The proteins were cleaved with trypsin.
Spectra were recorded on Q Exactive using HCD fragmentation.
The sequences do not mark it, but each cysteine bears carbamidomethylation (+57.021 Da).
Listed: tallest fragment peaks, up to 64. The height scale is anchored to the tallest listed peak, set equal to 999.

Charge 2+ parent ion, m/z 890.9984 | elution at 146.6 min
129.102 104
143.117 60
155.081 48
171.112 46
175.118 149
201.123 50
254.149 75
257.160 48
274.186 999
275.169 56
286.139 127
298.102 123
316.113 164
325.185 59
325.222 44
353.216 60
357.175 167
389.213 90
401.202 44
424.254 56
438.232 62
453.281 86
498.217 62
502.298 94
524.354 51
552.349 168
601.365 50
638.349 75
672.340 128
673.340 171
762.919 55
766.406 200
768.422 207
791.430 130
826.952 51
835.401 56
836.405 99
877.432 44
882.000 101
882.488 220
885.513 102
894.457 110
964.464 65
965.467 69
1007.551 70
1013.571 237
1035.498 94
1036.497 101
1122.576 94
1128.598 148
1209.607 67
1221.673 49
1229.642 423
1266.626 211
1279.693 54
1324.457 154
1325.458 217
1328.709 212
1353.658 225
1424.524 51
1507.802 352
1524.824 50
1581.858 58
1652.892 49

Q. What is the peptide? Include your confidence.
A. KAGPVVTDQGNLVLDVR
Estimated confidence: confident

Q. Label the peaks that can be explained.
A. {"155.081": "internal GP", "175.118": "y1", "201.123": "internal VT", "254.149": "internal GPV", "257.160": "b3", "274.186": "y2", "325.185": "internal AGPV", "353.216": "internal GPVV", "389.213": "y3", "453.281": "b5", "502.298": "y4", "524.354": "a6", "552.349": "b6", "601.365": "y5", "762.919": "y14++", "768.422": "b8", "791.430": "y15++", "826.952": "y16++", "882.488": "precursor-NH3++", "885.513": "y8", "1013.571": "y9", "1128.598": "y10", "1229.642": "y11", "1279.693": "b13", "1328.709": "y12", "1507.802": "b15", "1524.824": "y14", "1581.858": "y15", "1652.892": "y16"}